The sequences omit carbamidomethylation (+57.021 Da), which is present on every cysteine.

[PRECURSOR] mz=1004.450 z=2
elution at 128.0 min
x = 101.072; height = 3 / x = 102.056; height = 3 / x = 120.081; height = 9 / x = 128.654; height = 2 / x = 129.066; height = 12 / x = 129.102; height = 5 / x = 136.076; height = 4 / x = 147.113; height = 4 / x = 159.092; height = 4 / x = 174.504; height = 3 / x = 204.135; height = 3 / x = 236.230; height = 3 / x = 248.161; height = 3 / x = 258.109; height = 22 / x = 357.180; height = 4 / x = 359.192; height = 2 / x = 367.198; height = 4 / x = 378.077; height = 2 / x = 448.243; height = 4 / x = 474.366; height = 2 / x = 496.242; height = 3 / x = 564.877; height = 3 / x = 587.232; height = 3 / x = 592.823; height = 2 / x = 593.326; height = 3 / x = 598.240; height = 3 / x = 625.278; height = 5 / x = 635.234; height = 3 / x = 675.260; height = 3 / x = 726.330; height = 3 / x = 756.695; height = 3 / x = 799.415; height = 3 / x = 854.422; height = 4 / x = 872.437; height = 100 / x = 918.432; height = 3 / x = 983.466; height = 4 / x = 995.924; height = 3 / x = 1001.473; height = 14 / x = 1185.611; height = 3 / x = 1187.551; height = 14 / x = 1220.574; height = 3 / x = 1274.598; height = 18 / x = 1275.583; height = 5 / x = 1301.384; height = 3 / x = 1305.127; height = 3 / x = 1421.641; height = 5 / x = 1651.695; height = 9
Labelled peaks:
| m/z | ion |
|---|---|
| 101.072 | a(2)+ |
| 102.056 | imm(E) |
| 120.081 | imm(F) |
| 129.066 | b(2)+ |
| 129.102 | y(1)-H2O+ |
| 147.113 | y(1)+ |
| 159.092 | imm(W) |
| 248.161 | y(2)+ |
| 258.109 | b(3)+ |
| 357.180 | b(4)+ |
| 359.192 | y(3)-H2O+ |
| 448.243 | y(4)+ |
| 496.242 | PPTEA internal |
| 587.232 | b(6)+ |
| 854.422 | y(8)-H2O+ |
| 872.437 | y(8)+ |
| 983.466 | y(9)-H2O+ |
| 995.924 | precursor-NH3++ |
| 1001.473 | y(9)+ |
| 1187.551 | y(10)+ |
| 1274.598 | y(11)+ |
| 1421.641 | y(12)+ |
| 1651.695 | y(14)+ |
Potential peptides:
1) GAEVDDFSWEPPTEAETK | 99%
Elemental formula: C88H126N20O34
Matched intensity: 78%
Backbone bonds with an ion: 11 of 17
Species: Homo sapiens
Precursor neutral mass: 2006.885 Da
Order not fixed by the main ion series: G1-A2, P11-E14, A15-E16

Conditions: Derived from Homo sapiens. Conditions of this sample: material: cell line. Note that fragmentation was by HCD.